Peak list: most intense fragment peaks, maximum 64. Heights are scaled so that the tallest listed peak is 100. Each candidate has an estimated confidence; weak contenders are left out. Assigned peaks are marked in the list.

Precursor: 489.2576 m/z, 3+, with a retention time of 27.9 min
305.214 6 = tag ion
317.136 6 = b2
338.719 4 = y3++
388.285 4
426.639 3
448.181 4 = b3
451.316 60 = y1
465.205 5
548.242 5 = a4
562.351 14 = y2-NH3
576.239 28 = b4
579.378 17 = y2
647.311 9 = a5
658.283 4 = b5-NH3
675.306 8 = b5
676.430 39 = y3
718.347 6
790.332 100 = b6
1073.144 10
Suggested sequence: C[+57.0215]RMQVDPQK[+304.2071]
Assignment confidence: 99%
Lower-ranked matches: n/a
PTMs: carbamidomethylation on C1 and a TMTpro tag on K9 | Bond coverage: 7 of 8 | From protein: Solute carrier family 25 member 3 (SLC25A3, Q00325) | Protein's organism: Homo sapiens | Order not fixed by the main ion series: C1-R2

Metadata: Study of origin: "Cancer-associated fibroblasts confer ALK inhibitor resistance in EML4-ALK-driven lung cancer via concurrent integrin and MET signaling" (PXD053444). Organism of origin: Homo sapiens. Sample conditions: run type: fraction series; extract: whole proteome (no phospho-enrichment); tmt channels: vehicle (DMSO) or ALK inhibitor (AL1), monoculture or coculture with fibroblasts, 4 replicates each; fraction: 06. Protease: trypsin. Recorded on Q Exactive.